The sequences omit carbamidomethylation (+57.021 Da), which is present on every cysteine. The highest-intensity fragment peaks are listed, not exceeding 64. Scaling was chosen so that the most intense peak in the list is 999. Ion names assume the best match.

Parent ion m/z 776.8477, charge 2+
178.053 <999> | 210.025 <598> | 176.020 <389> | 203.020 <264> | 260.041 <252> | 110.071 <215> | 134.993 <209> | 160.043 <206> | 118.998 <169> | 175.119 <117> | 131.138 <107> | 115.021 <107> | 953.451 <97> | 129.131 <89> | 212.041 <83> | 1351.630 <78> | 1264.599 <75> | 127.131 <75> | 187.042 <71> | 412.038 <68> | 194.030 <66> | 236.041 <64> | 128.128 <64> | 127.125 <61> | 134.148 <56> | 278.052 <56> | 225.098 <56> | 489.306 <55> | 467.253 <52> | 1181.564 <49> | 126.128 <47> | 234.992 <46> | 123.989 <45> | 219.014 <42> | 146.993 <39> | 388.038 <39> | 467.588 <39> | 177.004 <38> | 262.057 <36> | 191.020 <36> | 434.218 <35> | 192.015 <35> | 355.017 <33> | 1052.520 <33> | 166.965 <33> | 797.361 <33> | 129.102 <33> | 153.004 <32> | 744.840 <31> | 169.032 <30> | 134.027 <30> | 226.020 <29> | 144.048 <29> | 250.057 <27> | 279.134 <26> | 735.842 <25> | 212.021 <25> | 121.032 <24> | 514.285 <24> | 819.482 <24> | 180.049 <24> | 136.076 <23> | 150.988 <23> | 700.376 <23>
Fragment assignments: y(1) +R = 175.119; y(6) = 797.361; y(8) +GV = 953.451; y(9) +V = 1052.520; y(10) +E = 1181.564; b(2) +HS = 225.098; y(11)-CH4SO = 1264.599; y(12)-CH4SO = 1351.630; immonium H = 110.071; immonium Y = 136.076
Assignment: HSM(ox)EVGVCVEAYR (prob. 90%)
Monoisotopic mass: 1551.6810 Da; Mass error: -0.1 ppm; Explained intensity: 13%; Bonds covered: 6 of 12; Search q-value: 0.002; Protein match: Acyl-coenzyme A thioesterase 11 (Acot11, Q8VHQ9); Protein's organism: Mus musculus; Order not fixed by the main ion series: H1-S2, G6-V7, C8-Y12

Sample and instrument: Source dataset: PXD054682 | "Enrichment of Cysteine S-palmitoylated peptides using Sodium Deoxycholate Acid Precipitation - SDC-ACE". Species in the dataset: Acyrthosiphon pisum and Mus musculus. The sample: material: tissue membrane protein fraction (pooled TMT mix of six tissues); tmt channels: kidney, heart, brain, liver, brown adipose tissue, white adipose tissue (2 replicates each), tissue mixture; extract: SDC-ACE enriched de-palmitoylated peptides; method: TMTpro labelling, high pH RP fractionation, Orbitrap Exploris 480, HCD; fraction: high pH fraction 02. Protein cleavage by trypsin. For these spectra the fragmentation method was HCD.